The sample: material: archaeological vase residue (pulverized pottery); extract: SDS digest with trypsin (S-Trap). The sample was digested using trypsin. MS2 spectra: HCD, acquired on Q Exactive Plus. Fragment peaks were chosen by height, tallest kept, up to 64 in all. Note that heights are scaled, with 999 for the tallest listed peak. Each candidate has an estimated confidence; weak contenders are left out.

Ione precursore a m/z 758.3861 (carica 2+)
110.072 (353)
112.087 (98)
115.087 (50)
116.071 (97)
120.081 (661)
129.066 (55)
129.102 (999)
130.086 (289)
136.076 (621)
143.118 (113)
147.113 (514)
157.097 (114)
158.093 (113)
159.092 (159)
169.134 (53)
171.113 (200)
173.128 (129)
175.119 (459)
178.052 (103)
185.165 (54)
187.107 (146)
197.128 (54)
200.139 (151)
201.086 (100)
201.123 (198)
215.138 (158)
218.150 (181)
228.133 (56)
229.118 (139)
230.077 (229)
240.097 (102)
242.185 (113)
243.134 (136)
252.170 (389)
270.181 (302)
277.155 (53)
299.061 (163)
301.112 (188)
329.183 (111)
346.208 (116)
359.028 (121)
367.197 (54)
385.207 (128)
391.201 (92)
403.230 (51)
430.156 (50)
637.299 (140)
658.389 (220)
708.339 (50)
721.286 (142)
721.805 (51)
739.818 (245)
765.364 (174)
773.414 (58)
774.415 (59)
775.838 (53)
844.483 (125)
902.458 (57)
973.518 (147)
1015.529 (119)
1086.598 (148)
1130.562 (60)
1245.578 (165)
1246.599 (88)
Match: DNAELEK[+58.0055]LIQER
Certainty: 75%
Other candidates: nothing close
Observed mass: 1514.758 Da
Fragment assignments: imm(R-NH3) = 112.087, y1-NH3 = 158.093, y1 = 175.119, b2 = 230.077, b3 = 301.112, b4 = 430.156, y5 = 658.389, y6 = 844.483, y7 = 973.518, y8 = 1086.598